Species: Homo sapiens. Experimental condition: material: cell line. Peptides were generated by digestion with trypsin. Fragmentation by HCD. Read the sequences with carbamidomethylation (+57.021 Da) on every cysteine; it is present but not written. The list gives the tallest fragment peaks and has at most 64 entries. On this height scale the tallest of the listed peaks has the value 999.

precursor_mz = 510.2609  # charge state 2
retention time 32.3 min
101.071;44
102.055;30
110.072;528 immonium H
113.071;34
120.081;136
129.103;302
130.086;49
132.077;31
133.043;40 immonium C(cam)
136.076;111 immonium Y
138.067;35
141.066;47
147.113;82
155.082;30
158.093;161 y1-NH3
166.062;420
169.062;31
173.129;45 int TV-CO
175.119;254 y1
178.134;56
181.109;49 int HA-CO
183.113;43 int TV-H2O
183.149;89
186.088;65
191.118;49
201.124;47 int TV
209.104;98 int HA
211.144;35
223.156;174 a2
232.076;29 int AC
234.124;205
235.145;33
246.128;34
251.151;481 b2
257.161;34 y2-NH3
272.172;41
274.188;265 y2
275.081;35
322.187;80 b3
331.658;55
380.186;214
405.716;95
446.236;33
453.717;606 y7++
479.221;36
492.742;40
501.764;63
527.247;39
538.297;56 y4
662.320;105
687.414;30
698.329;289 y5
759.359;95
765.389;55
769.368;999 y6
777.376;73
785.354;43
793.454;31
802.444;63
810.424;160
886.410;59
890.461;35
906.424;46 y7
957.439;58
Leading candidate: IHACYTVR
Estimated confidence: almost certain
Modified residues: only the fixed ones
Error: +5.3 ppm
Protein: Receptor-type tyrosine-protein phosphatase gamma (PTPRG, P23470)
Position in protein: 985-992
Organism: Homo sapiens
Order not shown by the fragments: Y5-T6